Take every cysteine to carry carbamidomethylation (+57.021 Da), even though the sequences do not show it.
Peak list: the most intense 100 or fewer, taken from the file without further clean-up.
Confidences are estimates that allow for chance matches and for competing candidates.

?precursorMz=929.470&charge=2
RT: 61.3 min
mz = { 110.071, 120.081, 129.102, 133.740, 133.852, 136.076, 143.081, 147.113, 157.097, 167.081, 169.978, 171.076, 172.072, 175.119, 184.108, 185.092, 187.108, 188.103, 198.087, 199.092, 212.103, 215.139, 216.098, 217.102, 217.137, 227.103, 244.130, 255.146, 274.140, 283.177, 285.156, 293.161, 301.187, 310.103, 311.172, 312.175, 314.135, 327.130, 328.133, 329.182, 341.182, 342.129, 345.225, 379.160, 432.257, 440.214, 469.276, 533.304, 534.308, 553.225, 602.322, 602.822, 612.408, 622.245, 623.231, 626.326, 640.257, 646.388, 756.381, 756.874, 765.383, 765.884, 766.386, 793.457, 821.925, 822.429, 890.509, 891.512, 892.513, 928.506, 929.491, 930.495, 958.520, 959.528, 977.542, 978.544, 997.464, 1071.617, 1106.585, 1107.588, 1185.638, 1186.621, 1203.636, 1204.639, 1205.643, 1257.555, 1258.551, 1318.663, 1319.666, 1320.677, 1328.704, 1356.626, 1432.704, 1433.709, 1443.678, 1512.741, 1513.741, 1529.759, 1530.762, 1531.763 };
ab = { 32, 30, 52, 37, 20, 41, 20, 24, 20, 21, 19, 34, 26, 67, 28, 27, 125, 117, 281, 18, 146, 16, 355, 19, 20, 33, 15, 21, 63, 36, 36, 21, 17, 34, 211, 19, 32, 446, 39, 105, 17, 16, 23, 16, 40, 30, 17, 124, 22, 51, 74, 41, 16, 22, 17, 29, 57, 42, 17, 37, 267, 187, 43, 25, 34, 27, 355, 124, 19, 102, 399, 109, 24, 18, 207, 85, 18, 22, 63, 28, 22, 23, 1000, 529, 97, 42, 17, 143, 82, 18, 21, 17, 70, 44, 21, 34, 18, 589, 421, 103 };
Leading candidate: NTIPNDPESPFITSGIR - high, 99%
Theoretical neutral mass: 1856.9268 Da; Backbone bonds with an ion: 14 of 16; Residues the ladder does not order: N1-T2, G15-I16
Fragment matches: 120.081 = Imm-F; 157.097 = internal SP-CO; 167.081 = internal SP-H2O; 175.119 = y1; 184.108 = internal PN-CO; 185.092 = internal SP; 188.103 = a2; 198.087 = b2-H2O; 199.092 = b2-H2O M+1; 212.103 = internal PN; 215.139 = internal TI; 216.098 = b2; 217.102 = b2 M+1; 227.103 = internal PE; 301.187 = a3; 311.172 = b3-H2O; 312.175 = b3-H2O M+1; 314.135 = internal PES; 327.130 = internal PND; 328.133 = internal PND M+1; 329.182 = b3; 342.129 = internal DPE; 345.225 = y3; 432.257 = y4; 440.214 = internal IPND; 533.304 = y5; 534.308 = y5 M+1; 553.225 = internal PNDPE; 602.322 = y11++; 602.822 = y11++ M+1; 640.257 = internal PNDPES; 646.388 = y6; 756.381 = y14-H2O++; 756.874 = y14-NH3++; 765.383 = y14++; 765.884 = y14++ M+1; 766.386 = y14++ M+2; 793.457 = y7; 821.925 = y15++; 822.429 = y15++ M+1; 890.509 = y8; 891.512 = y8 M+1; 892.513 = y8 M+2; 977.542 = y9; 978.544 = y9 M+1; 1106.585 = y10; 1107.588 = y10 M+1; 1186.621 = y11-NH3; 1203.636 = y11; 1204.639 = y11 M+1; 1205.643 = y11 M+2; 1318.663 = y12; 1319.666 = y12 M+1; 1320.677 = y12 M+2; 1432.704 = y13; 1433.709 = y13 M+1; 1512.741 = y14-NH3; 1513.741 = y14-NH3 M+1; 1529.759 = y14; 1530.762 = y14 M+1; 1531.763 = y14 M+2

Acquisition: Digestion: trypsin. Which instrument and fragmentation? Orbitrap Exploris 480 and HCD.